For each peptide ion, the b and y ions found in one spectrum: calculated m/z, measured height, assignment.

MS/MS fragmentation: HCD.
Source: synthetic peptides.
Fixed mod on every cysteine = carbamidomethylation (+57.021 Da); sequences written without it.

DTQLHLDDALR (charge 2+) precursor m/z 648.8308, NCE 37
- 175.119 42 "y1"
- 217.082 15 "b2"
- 288.203 4 "y2"
- 345.140 21 "b3"
- 359.240 58 "y3"
- 420.222 41 "y7 2+"
- 458.225 5 "b4"
- 474.267 47 "y4"
- 476.764 5 "y8 2+"
- 540.793 1 "y9 2+"
- 589.294 49 "y5"
- 591.317 3 "y10 2+"
- 595.283 9 "b5"
- 702.378 91 "y6"
- 708.367 3 "b6"
- 823.394 3 "b7"
- 839.437 100 "y7"
- 938.421 4 "b8"
- 952.521 34 "y8"
- 1009.458 3 "b9"
- 1080.580 6 "y9"

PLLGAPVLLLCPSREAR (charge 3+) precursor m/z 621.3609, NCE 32
- 175.119 4 "y1"
- 211.144 37 "b2"
- 246.156 12 "y2"
- 324.228 6 "b3"
- 358.196 1 "y6 2+"
- 375.199 1 "y3"
- 381.250 4 "b4"
- 438.211 1 "y7 2+"
- 452.287 4 "b5"
- 494.753 1 "y8 2+"
- 549.340 1 "b6"
- 551.295 1 "y9 2+"
- 607.837 3 "y10 2+"
- 648.408 1 "b7"
- 657.372 2 "y11 2+"
- 705.898 54 "y12 2+"
- 715.385 1 "y6"
- 741.417 9 "y13 2+"
- 769.927 66 "y14 2+"
- 808.963 1 "b15 2+"
- 826.469 100 "y15 2+"
- 875.415 1 "y7"
- 883.011 26 "y16 2+"
- 988.499 1 "y8"
- 1101.583 1 "y9"

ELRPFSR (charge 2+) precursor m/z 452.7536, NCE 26
- 175.119 10 "y1"
- 243.134 1 "b2"
- 253.640 6 "y4 2+"
- 262.151 2 "y2"
- 331.690 2 "y5 2+"
- 388.232 100 "y6 2+"
- 399.235 8 "b3"
- 409.219 2 "y3"
- 506.272 37 "y4"
- 643.356 2 "b5"
- 730.388 8 "b6"

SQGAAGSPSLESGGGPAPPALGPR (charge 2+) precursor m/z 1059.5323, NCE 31
- 175.119 5 "y1"
- 216.098 15 "b2"
- 272.172 10 "y2"
- 273.119 21 "b3"
- 329.193 29 "y3"
- 344.156 20 "b4"
- 415.194 9 "b5"
- 442.277 10 "y4"
- 472.215 5 "b6"
- 559.247 11 "b7"
- 610.367 12 "y6"
- 707.420 100 "y7"
- 778.457 4 "y8"
- 780.412 28 "y17 2+"
- 823.928 4 "y18 2+"
- 856.416 5 "b10"
- 875.510 28 "y9"
- 932.531 18 "y10"
- 985.458 3 "b11"
- 989.553 15 "y11"
- 1046.574 28 "y12"
- 1133.606 50 "y13"
- 1262.649 34 "y14"
- 1375.733 13 "y15"
- 1411.645 3 "b17"
- 1462.765 10 "y16"
- 1559.818 81 "y17"
- 1646.850 8 "y18"
- 1703.871 17 "y19"
- 1774.908 5 "y20"

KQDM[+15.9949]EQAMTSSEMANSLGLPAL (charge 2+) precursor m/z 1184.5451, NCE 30
- 203.139 5 "y2"
- 300.192 100 "y3"
- 372.188 6 "b3"
- 413.276 6 "y4"
- 519.223 2 "b4"
- 648.266 2 "b5"
- 691.782 5 "b12 2+"
- 757.302 2 "b13 2+"
- 776.324 4 "b6"
- 792.821 4 "b14 2+"
- 847.361 7 "b7"
- 849.842 2 "b15 2+"
- 893.358 7 "b16 2+"
- 978.402 14 "b8"
- 978.411 14 "b18 2+"
- 1079.450 6 "b9"

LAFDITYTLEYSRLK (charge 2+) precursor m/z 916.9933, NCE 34
- 147.113 10 "y1"
- 185.128 59 "b2"
- 260.197 3 "y2"
- 332.197 9 "b3"
- 416.298 7 "y3"
- 447.224 48 "b4"
- 503.330 12 "y4"
- 560.308 3 "b5"
- 637.343 4 "y10 2+"
- 661.356 5 "b6"
- 666.393 25 "y5"
- 693.885 3 "y11 2+"
- 751.398 5 "y12 2+"
- 795.436 31 "y6"
- 824.933 4 "y13 2+"
- 908.520 31 "y7"
- 1009.568 65 "y8"
- 1172.631 62 "y9"
- 1273.679 100 "y10"
- 1386.763 22 "y11"
- 1501.790 17 "y12"
- 1648.858 6 "y13"

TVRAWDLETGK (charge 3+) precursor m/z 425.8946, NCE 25
- 147.113 11 "y1"
- 179.116 1 "b3 2+"
- 201.123 22 "b2"
- 204.134 21 "y2"
- 214.634 1 "b4 2+"
- 217.616 1 "y4 2+"
- 274.158 13 "y5 2+"
- 305.182 61 "y3"
- 307.674 13 "b5 2+"
- 331.671 2 "y6 2+"
- 357.224 7 "b3"
- 365.188 32 "b6 2+"
- 421.730 4 "b7 2+"
- 424.711 1 "y7 2+"
- 428.262 10 "b4"
- 434.225 70 "y4"
- 486.251 1 "b8 2+"
- 538.280 100 "y9 2+"
- 547.309 50 "y5"
- 587.814 54 "y10 2+"
- 614.341 15 "b5"
- 662.336 39 "y6"
- 729.368 86 "b6"
- 842.452 14 "b7"
- 848.415 1 "y7"
- 919.452 1 "y8"
- 971.495 2 "b8"

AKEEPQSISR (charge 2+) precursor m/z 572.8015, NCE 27
- 175.119 23 "y1"
- 200.139 46 "b2"
- 262.151 10 "y2"
- 329.182 11 "b3"
- 458.225 20 "b4"
- 537.283 16 "y9 2+"
- 555.277 14 "b5"
- 687.378 74 "y6"
- 816.421 28 "y7"
- 945.464 100 "y8"